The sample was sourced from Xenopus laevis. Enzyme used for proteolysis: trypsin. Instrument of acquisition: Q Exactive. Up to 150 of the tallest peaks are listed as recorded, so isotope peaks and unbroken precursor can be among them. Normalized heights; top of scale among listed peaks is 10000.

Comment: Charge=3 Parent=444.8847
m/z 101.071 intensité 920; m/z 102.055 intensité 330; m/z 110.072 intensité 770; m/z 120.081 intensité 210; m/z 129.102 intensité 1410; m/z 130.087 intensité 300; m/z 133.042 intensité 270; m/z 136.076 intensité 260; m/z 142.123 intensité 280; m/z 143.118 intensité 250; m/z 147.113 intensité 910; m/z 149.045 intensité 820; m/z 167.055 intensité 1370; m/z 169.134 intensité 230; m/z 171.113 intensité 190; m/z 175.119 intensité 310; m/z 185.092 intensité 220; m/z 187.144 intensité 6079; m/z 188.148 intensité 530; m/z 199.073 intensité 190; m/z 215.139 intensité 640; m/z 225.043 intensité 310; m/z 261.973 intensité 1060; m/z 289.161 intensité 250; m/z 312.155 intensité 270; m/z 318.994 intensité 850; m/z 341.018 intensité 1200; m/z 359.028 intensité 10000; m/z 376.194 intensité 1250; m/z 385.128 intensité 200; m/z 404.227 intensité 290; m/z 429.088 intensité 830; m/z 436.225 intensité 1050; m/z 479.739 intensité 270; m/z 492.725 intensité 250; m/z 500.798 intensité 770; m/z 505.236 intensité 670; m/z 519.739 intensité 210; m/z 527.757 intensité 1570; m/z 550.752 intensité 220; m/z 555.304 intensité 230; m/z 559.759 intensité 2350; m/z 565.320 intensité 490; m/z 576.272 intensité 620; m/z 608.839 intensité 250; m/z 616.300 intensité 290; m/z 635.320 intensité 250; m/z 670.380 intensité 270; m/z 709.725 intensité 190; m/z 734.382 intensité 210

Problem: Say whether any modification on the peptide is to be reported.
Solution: Yes. What should be reported: carbamidomethylation on C3 and oxidation on M9.

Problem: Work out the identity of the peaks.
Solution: 101.071 immonium Q; 110.072 immonium H; 129.102 y1-H2O; 130.087 y1-NH3; 133.042 immonium C(cam); 147.113 y1; 187.144 a2; 188.148 a2 isotope; 215.139 b2; 376.194 y3-NH3; 385.128 C[+57.0215]SH internal; 404.227 y7-CH4SO++; 436.225 y7++; 479.739 y8++; 527.757 y9-CH4SO++; 550.752 y9-H2O++; 559.759 y9++; 616.300 y10++; 635.320 y5; 734.382 y6

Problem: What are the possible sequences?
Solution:
* TIC[+57.0215]SHVQNM[+15.9949]VK, firm